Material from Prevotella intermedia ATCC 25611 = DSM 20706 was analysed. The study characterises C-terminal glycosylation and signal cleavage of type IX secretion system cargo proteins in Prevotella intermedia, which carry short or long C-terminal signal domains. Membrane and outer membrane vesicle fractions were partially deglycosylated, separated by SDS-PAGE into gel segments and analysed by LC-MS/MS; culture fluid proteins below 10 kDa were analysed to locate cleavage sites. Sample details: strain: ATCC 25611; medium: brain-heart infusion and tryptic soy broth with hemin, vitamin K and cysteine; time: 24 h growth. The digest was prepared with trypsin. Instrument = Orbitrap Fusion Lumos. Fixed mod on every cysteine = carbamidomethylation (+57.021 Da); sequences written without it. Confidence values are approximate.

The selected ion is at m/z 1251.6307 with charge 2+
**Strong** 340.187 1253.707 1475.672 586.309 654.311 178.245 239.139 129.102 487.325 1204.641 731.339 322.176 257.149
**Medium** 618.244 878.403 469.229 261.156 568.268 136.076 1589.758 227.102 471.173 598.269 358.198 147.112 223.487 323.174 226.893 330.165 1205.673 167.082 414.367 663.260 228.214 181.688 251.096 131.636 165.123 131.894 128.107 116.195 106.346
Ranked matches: {"(ac)-LTTIDLSKLPELEEFYGSYNK": "85%"}
Elemental formula: C115H176N24O38
Mass error: -4.4 ppm
Share of listed intensity explained: 58%
Bonds covered: 10 of 20
Stretches of unproven order: L1-T2, I4-D5, L6-L9, P10-E11, L12-E14, G17-Y19
Peak assignments: y1 at 147.112 | y2 at 261.156 | y5 at 568.268 | y6 at 731.339 | y7 at 878.403 | y12 at 1475.672 | b2 at 257.149 | b3 at 358.198 | b5 at 586.309 | b11 at 1253.707 | y1-18 at 129.102 | b2-18 at 239.139 | b3-18 at 340.187 | a1 at 128.107 | int. PE at 227.102 | int. TID at 330.165 | int. PELE at 469.229 | int. PELEE at 598.269 | immonium Y at 136.076